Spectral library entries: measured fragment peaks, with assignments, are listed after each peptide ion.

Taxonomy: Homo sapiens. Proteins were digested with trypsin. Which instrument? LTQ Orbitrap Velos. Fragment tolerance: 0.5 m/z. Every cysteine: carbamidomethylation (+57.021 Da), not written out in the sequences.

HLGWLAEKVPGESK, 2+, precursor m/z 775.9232
251.01 260 b2+
314.13 225
392.27 125
499.24 186 y5-H2O+
517.24 754 y5+
607.04 182 b5+
614.89 120
616.08 313 y6+
636.90 115
650.62 215
659.25 140
694.22 138
702.65 260
704.18 106
707.35 418 y13++
712.00 362
712.69 159
719.62 129
722.56 202
729.78 210
730.57 243
734.19 157
739.05 248
749.71 190
750.79 113
755.39 135
757.12 107
758.12 538
761.92 354
763.49 565
764.17 128
766.86 348 precursor-H2O++
807.58 119
853.23 437
854.07 489
869.15 112
873.92 183
910.75 328
922.82 119
923.85 141
935.68 144
943.86 301
944.48 317 y9+
949.18 194
958.97 174
966.02 150
967.07 385
988.49 109
996.62 322
998.15 114
1006.22 183
1014.17 117
1016.34 979
1017.13 120
1034.58 418 b9+
1037.37 164
1058.64 236
1060.83 138
1083.60 131
1170.60 163 b11-H2O+
1300.53 999 y12+
1317.61 252 b12+
1321.38 153
1489.75 190
Est. probability: 99%